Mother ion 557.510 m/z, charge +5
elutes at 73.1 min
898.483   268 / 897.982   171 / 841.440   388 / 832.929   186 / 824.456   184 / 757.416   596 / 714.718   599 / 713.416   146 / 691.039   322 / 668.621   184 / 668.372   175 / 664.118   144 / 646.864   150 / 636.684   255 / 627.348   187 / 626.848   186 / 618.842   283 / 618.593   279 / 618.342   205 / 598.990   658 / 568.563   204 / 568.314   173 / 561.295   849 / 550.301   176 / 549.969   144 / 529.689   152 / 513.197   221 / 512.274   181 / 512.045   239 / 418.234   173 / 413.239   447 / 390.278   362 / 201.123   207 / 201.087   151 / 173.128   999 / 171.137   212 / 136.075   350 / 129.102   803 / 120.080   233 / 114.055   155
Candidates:
#1 [+42.0106]-ASLTVKAYLLGKEDAAREIRRFSF [90%]
Modifications: acetylation on the N-terminus
Intensity explained: 63%
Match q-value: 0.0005
Protein match: Sequestosome-1 (SQSTM1, Q13501)
Protein positions: 2-25
Protein's organism: Homo sapiens
Measured neutral mass: 2782.514 Da
Annotation: {"y6++": 413.239, "y10++": 626.848, "y10+++": 418.234, "y14++": 841.440, "y14+++": 561.295, "y15++": 897.982, "y15+++": 598.990, "y16+++": 636.684, "y17+++": 691.039, "y18+++": 714.718, "y19+++": 757.416, "b1": 114.055, "b2": 201.087, "b7": 713.416, "y14-NH3++": 832.929, "internal-SL-CO": 173.128, "internal-SL": 201.123, "immonium F": 120.080, "immonium Y": 136.075, "y10++ isotope": 627.348, "y15++ isotope": 898.483}

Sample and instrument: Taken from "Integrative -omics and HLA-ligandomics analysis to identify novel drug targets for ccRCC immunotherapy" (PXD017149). Species of origin: Homo sapiens. Recorded for this sample: material: tumor tissue; clinical group: clear cell renal cell carcinoma; extract: HLA class II peptides (Tü39 and L243 immunoprecipitation). Was there a digestion step? No, the peptides were measured without protease treatment. The fragmentation method was HCD, and the measurements were made on LTQ Orbitrap.